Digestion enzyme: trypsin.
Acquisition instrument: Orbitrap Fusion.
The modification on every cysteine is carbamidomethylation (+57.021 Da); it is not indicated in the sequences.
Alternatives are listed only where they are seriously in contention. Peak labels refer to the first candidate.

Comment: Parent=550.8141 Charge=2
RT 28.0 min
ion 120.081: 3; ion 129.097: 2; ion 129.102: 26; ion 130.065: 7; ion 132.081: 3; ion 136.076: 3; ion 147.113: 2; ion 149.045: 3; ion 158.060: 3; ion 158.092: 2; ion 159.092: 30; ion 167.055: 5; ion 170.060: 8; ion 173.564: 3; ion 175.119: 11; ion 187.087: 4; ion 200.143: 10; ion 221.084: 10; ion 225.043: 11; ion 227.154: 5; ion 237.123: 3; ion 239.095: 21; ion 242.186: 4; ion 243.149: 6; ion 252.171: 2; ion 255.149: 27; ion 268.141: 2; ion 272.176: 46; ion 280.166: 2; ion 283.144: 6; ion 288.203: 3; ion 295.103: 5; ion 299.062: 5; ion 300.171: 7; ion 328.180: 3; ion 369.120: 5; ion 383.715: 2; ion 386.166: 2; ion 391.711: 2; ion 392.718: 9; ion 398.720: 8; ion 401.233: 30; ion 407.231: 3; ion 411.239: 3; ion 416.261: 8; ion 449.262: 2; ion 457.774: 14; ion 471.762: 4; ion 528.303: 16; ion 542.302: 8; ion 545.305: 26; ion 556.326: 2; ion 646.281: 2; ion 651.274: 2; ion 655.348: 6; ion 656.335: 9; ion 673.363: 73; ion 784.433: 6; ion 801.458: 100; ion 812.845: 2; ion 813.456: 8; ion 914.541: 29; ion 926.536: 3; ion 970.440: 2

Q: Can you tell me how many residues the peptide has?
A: 8 residues.

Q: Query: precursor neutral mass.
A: The neutral mass is 1099.614 Da, from (m/z − 1.00728) × 2.

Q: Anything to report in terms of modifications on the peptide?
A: No.

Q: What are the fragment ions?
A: 801.46: y6 | 673.36: y5 | 272.18: a2 | 401.23: y6++ | 159.09: imm(W) | 914.54: y7 | 545.31: y4 | 457.77: y7++ | 175.12: y1 | 392.72: y6-NH3++ | 656.34: y5-NH3 | 416.26: y3 | 542.30: precursor-NH3++ | 300.17: b2 | 784.43: y6-NH3 | 655.35: y5-H2O | 242.19: internal LK | 288.20: y2 | 411.24: b3-NH3 | 328.18: y5-H2O++ | 449.26: y7-NH3++ | 158.09: y1-NH3 | 556.33: b4 | 386.17: internal QEQ

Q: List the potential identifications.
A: WLKQEQLR [secure]

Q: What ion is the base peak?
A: That peak, m/z 801.458, is y6: the last 6 residues (KQEQLR), charge 1+.

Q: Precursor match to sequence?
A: Against the calculated m/z of 550.8142, the error is -0.2 ppm.

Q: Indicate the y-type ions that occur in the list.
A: y1, y2, y3, y4, y5, y6 and y7.